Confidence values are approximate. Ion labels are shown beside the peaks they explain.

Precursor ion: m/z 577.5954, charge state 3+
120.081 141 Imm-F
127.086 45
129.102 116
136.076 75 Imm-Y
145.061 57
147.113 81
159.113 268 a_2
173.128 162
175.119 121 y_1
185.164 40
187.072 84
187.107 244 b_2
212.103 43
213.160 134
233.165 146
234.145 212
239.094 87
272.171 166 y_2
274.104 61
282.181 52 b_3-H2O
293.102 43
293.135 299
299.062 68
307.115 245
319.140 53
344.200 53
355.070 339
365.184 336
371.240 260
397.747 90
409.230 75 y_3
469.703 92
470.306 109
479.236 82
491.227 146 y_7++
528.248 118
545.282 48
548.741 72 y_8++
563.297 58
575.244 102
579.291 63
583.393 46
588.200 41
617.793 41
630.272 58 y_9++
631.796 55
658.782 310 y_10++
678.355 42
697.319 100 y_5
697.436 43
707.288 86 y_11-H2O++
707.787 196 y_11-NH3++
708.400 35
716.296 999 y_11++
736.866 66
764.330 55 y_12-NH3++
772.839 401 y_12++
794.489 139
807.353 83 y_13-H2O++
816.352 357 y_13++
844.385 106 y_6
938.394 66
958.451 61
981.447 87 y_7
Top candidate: VSIN(+0.98)GYDHFC(+57.02)QHPR
Posterior probability: 0.99
Mass error: +0.7 ppm | Backbone bonds with an ion: 12 of 13 | Protein match: E3 ubiquitin-protein ligase RNF216 (RNF216, Q9NWF9) | Residues: 705-718 | Organism: Homo sapiens | Observed mass: 1729.764 Da | Residues the ladder does not order: C10-Q11

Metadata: The sample was prepared from Homo sapiens. Digested with trypsin. The peptide ions were fragmented by HCD.